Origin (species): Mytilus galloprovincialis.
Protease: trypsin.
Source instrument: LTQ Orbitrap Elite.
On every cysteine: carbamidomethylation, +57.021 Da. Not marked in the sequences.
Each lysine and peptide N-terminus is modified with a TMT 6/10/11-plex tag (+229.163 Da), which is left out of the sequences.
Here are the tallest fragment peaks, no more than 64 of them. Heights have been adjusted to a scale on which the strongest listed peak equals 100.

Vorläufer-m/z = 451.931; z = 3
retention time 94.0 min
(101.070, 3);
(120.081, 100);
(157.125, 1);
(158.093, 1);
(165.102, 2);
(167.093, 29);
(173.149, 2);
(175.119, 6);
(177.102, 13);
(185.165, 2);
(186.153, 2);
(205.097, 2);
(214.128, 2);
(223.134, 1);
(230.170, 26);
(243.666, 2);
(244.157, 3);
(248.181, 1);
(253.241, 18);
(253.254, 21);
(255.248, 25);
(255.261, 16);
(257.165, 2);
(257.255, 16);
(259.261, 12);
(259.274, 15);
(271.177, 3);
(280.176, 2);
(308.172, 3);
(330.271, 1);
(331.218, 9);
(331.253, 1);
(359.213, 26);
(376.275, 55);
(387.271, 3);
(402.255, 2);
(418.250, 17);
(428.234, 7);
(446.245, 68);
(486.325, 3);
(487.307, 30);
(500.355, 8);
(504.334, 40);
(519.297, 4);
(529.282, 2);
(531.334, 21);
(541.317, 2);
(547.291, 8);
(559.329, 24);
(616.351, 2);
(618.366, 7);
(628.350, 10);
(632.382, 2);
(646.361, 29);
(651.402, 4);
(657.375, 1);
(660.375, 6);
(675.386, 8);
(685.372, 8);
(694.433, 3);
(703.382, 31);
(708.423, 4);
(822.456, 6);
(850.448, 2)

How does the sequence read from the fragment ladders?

The 3+ precursor ion, m/z 451.931, has neutral mass 1352.771 Da.

In the y series, reading runs from the C-terminus and begins at water plus a proton (19.018):
y1 376.275: +357.257 = K(+229.16)
y2 504.334: +128.059 = Q
y3 651.402: +147.068 = F
y4 708.423: +57.021 = G
Final y -> MH+: 645.36 = a gap (residues unknown)

b series, N-terminal residue first, counted from a proton (1.007):
b1 359.213: +358.206 = E with the terminal +229.16
b2 446.245: +87.032 = S
b3 559.329: +113.084 = L/I
b4 646.361: +87.032 = S
b5 703.382: +57.021 = G
b6 850.448: +147.066 = F
MH+ minus water minus the last b ion: 485.32 = a gap that fits K(+229.16) + Q (order open)

ESISGFQK is the matched peptide, and its calculated mass is 1352.771 Da. Caveat: nothing in these steps tells L from I.

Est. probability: 99%
Ion assignments: 101.070 (immonium Q), 120.081 (immonium F), 177.102 (int. GF-CO), 205.097 (int. GF), 230.170 (tag ion), 244.157 (y2-NH3^2), 331.218 (a1), 359.213 (b1), 376.275 (y1), 418.250 (a2), 428.234 (b2-H2O), 446.245 (b2), 486.325 (y2-H2O), 487.307 (y2-NH3), 504.334 (y2), 531.334 (a3), 541.317 (b3-H2O), 559.329 (b3), 618.366 (a4), 628.350 (b4-H2O), 646.361 (b4), 651.402 (y3), 675.386 (a5), 685.372 (b5-H2O), 703.382 (b5), 708.423 (y4), 822.456 (a6), 850.448 (b6)